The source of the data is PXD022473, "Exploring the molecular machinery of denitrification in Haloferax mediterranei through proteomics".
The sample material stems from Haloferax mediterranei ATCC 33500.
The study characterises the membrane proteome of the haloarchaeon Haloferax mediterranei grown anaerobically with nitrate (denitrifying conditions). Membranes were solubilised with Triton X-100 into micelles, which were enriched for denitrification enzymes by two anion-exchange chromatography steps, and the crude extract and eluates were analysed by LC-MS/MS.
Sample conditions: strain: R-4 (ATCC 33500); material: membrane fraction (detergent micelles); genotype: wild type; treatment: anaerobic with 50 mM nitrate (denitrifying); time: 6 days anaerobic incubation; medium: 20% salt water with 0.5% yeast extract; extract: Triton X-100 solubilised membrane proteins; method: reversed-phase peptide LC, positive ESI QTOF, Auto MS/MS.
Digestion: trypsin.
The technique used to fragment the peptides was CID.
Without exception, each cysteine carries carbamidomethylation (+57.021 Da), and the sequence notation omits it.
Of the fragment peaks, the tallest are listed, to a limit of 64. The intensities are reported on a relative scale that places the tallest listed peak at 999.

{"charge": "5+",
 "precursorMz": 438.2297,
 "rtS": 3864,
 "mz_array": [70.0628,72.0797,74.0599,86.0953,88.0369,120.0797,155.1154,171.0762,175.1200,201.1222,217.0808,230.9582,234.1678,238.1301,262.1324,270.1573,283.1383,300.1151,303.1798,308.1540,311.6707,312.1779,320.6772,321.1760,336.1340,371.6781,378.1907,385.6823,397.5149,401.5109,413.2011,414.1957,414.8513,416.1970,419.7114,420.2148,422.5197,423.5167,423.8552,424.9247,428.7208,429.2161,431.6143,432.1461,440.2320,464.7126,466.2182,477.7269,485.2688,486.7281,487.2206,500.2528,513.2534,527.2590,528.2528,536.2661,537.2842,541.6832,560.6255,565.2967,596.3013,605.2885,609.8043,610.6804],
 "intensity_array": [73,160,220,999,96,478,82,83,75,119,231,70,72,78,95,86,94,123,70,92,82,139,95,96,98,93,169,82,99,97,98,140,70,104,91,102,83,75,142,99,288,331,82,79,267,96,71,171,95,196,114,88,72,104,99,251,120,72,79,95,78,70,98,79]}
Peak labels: 175.12 -> y1 +R; 312.18 -> y2 +H; 440.23 -> y3 +Q; 270.16 -> y4++ +V; 320.68 -> y5++ +T; 378.19 -> y6++ +D; 428.72 -> y7++ +T; 485.27 -> y8++ +I; 385.68 -> b6++; 486.73 -> b8++ +TT; 536.27 -> b9++ +V; 609.80 -> b10++ +F; 311.67 -> y5-H2O++; 419.71 -> y7-H2O++; 308.15 -> b5-H2O++; 477.73 -> b8-H2O++; 527.26 -> b9-H2O++; 201.12 -> int. TV; 217.08 -> int. TD; 72.08 -> immonium V; 74.06 -> immonium T; 86.10 -> immonium L/I; 120.08 -> immonium F
Ranked matches: {"DRDFVHTTVFITDTVQHR": 0.90}
Modified residues: none
Elemental formula: C96H147N29O30
Monoisotopic mass: 2186.0869 Da
Precursor error: +11.5 ppm
Matched intensity: 54%
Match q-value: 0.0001